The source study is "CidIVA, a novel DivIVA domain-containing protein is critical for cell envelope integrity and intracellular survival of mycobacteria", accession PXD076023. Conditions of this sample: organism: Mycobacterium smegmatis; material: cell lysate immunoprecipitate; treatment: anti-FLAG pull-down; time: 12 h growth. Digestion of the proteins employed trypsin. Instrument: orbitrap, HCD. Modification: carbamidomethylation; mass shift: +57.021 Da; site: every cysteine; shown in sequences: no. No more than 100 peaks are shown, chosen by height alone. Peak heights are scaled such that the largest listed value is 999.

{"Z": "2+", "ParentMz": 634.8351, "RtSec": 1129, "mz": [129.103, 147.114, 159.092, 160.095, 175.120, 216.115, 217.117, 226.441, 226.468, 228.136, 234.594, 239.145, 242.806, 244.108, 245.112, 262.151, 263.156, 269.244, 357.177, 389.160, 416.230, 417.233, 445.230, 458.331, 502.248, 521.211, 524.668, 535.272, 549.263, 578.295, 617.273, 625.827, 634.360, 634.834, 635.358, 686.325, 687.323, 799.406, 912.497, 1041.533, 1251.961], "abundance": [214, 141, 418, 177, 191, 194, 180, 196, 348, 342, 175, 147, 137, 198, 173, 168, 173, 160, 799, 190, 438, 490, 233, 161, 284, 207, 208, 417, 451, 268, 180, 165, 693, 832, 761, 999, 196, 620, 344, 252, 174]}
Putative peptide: LNELLHSDATR - 99%
Modified residues: none; Formula: C53H89N17O19
Fragment ions: y6 at 686.325, prec²⁺ at 634.834, b3 at 357.177, y7 at 799.406, y5 at 549.263, y8 at 912.497, b2 at 228.136, y10²⁺ at 578.295, y9 at 1041.533, y6 M+1 at 687.323, y1 at 175.120, prec-H2O²⁺ at 625.827